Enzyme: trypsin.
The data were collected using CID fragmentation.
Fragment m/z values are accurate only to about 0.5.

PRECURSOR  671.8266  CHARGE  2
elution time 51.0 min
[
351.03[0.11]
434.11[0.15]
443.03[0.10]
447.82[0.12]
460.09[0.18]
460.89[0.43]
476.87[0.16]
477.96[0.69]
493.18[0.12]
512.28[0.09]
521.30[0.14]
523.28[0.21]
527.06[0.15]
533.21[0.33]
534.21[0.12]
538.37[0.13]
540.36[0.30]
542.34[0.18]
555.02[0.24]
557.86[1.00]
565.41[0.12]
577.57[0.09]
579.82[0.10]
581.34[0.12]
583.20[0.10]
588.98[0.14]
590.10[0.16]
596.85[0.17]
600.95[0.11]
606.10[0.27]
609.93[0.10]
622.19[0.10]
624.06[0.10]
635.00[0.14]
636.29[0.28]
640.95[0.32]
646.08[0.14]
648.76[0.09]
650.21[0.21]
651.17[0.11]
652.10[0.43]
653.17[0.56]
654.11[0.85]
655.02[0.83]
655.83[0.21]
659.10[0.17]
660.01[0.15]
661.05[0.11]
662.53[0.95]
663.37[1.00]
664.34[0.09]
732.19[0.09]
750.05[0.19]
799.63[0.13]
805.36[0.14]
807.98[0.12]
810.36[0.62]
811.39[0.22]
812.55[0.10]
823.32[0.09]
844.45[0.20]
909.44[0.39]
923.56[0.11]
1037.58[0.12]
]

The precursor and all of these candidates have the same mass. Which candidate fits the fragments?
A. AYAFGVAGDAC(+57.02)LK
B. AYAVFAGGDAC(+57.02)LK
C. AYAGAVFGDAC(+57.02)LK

Option: C; peptide: AYAGAVFGDAC(+57.02)LK. b and y ions that find a matching peak: 6 for A, 6 for B and 10 for C.

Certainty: 99%
Marked peaks: precursor-H2O^2 (662.53) | y7 (810.36) | y8 (909.44) | b6 (533.21) | y12^2 (636.29) | y7 M+1 (811.39) | b5 (434.11) | b6 M+1 (534.21) | y10 (1037.58)